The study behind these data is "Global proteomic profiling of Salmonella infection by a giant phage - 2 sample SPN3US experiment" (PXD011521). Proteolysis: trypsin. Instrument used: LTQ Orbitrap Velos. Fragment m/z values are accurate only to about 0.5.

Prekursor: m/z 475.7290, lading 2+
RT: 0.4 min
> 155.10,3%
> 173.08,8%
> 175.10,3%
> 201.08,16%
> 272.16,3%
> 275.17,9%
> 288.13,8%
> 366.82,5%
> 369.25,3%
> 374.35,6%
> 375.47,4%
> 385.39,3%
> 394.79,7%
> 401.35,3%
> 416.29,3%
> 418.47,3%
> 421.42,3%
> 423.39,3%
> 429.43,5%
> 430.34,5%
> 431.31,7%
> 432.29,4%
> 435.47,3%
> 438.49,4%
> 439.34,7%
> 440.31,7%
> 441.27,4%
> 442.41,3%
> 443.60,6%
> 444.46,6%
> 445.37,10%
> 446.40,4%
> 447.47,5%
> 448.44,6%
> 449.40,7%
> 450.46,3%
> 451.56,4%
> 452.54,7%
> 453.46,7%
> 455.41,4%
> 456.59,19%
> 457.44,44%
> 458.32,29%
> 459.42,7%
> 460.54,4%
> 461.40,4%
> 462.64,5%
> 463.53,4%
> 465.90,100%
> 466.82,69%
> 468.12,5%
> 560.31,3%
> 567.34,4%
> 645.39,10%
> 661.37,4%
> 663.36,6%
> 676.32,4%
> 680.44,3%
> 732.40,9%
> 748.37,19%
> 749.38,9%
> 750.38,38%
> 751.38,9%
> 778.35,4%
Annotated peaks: y3 at 275.17 | y5 at 445.37 | y6 at 663.36 | y7 at 750.38 | b2 at 201.08 | b3 at 288.13 | b6 at 676.32 | y7-H2O at 732.40 | a2 at 173.08 | y7 isotope at 751.38
Peptide call: AESW[Dioxidation]AVGAK [fairly high, 90%]
Modifications: dioxidation on W4 | Calculated monoisotopic mass: 949.4505 Da | Backbone bonds with an ion: 4 of 8